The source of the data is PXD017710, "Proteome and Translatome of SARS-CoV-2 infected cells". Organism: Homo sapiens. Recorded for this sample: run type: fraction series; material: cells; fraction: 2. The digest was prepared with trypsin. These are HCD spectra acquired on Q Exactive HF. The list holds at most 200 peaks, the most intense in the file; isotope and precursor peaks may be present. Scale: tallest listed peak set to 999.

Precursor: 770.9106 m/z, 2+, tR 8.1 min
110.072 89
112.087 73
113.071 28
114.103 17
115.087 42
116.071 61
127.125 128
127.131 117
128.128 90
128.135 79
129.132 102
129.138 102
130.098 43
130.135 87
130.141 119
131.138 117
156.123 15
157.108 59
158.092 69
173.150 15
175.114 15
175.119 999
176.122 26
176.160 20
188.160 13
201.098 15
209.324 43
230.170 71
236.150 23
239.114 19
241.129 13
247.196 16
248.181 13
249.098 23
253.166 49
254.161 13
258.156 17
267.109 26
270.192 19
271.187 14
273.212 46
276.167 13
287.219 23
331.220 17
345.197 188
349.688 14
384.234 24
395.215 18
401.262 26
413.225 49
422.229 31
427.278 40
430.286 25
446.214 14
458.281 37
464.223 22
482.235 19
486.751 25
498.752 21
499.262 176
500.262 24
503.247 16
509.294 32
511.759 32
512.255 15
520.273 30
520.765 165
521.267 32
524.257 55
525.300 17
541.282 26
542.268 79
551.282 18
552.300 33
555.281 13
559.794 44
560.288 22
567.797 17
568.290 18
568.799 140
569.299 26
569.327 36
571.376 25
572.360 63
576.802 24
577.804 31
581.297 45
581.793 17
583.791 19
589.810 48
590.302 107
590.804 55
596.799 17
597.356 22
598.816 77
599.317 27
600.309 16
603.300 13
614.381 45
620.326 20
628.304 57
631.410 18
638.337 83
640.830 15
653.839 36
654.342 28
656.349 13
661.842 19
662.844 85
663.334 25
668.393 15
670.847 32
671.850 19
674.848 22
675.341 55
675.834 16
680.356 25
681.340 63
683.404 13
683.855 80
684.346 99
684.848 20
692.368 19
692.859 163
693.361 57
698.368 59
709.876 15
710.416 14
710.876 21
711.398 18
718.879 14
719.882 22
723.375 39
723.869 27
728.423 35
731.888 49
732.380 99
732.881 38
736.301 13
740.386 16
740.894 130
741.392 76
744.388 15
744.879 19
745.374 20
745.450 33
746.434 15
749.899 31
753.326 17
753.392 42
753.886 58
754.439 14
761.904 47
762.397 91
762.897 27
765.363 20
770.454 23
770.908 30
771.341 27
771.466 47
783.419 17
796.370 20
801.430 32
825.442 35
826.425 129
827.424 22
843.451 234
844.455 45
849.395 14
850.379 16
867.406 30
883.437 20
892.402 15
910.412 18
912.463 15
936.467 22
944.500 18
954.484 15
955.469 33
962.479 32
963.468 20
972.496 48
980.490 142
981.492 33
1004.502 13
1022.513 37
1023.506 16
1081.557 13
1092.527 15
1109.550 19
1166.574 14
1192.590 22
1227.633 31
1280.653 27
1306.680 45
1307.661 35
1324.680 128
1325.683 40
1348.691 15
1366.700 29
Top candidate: (+229.16)-DLRNDEHTRR, 99%
Monoisotopic mass: 1539.8069 Da
Precursor mass error: -0.2 ppm
Explained intensity: 55%
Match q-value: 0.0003
Protein: Transforming protein RhoA (RHOA, P61586)
Protein's organism: Homo sapiens
Measured neutral mass: 1539.807 Da
Matched peaks:
imm(H): 110.072
imm(R-NH3): 112.087
tag reporter: 127.125
tag reporter: 127.131
tag reporter: 128.128
tag reporter: 128.135
tag reporter: 129.132
tag reporter: 129.138
tag reporter: 130.135
tag reporter: 130.141
tag reporter: 131.138
y1-H2O: 157.108
y1-NH3: 158.092
y1: 175.119
y1 M+1: 176.122
intact tag: 230.170
HT internal: 239.114
EH-H2O internal: 249.098
TR internal: 258.156
EH internal: 267.109
LR internal: 270.192
y2: 331.220
b1: 345.197
y5 2+: 349.688
LRN internal: 384.234
HTR internal: 395.215
b5-H2O 2+: 413.225
b5 2+: 422.229
a2: 430.286
b2: 458.281
y7 2+: 464.223
b6 2+: 486.751
LRND internal: 499.262
LRND internal M+1: 500.262
EHTR internal: 524.257
y8 2+: 542.268
y4-NH3: 552.300
b7 2+: 555.281
y4: 569.327
y9-H2O 2+: 589.810
y9-NH3 2+: 590.302
y9-NH3 2+ M+1: 590.804
b8-H2O 2+: 596.799
b3-NH3: 597.356
y9 2+: 598.816
y9 2+ M+1: 599.317
b3: 614.381
b9-H2O 2+: 674.848
b9-NH3 2+: 675.341
y5-H2O: 680.356
y5-NH3: 681.340
b9 2+: 683.855
y5: 698.368
b4-H2O: 710.416
b4-NH3: 711.398
b4: 728.423
parent-H2O 2+: 761.904
parent-NH3 2+: 762.397
parent-NH3 2+ M+1: 762.897
parent 2+: 770.908
y6-NH3: 796.370
b5-H2O: 825.442
b5-NH3: 826.425
b5-NH3 M+1: 827.424
b5: 843.451
b5 M+1: 844.455
y7-NH3: 910.412
a6: 944.500
b6-H2O: 954.484
b6-NH3: 955.469
b6: 972.496
a7: 1081.557
b7-NH3: 1092.527
b7: 1109.550
b8-H2O: 1192.590
b9-H2O: 1348.691
b9: 1366.700